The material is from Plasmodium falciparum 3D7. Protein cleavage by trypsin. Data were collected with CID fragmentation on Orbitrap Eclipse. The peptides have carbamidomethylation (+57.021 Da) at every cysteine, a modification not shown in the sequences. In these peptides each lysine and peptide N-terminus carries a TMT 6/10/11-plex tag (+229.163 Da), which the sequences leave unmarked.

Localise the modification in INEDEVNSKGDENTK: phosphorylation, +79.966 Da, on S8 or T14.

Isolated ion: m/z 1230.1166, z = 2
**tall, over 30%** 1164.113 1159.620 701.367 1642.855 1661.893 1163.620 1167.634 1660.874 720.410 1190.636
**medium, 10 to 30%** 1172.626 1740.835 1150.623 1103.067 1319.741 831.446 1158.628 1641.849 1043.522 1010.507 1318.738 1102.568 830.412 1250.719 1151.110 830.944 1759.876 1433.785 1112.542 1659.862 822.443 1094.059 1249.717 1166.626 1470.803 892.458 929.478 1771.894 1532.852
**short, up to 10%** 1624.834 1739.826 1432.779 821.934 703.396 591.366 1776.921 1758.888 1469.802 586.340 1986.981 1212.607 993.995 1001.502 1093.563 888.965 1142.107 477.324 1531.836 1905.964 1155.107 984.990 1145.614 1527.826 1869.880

y4 at 720.410, y6 at 892.458 and y7 at 1249.717 can be explained by S8 but not by T14. Assigned site S8: INEDEVNS(ph)KGDENTK.

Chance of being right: 0.99
Marked peaks: 701.37 (b4), 720.41 (y4), 1319.74 (y8-H3PO4 M+1), 831.45 (y11-H3PO4^2+ M+1), 1641.85 (b11-H3PO4), 1043.52 (b7), 1318.74 (y8-H3PO4), 830.41 (b5), 1250.72 (y7 M+1), 830.94 (y11-H3PO4^2+), 1433.79 (y9-H3PO4 M+1), 1112.54 (b8-H3PO4), 1249.72 (y7), 1470.80 (b9-H3PO4 M+1), 892.46 (y6), 929.48 (b6), 1739.83 (b11), 1432.78 (y9-H3PO4), 591.37 (y3), 1469.80 (b9-H3PO4), 586.34 (b3), 477.32 (y2), 1531.84 (y10-H3PO4)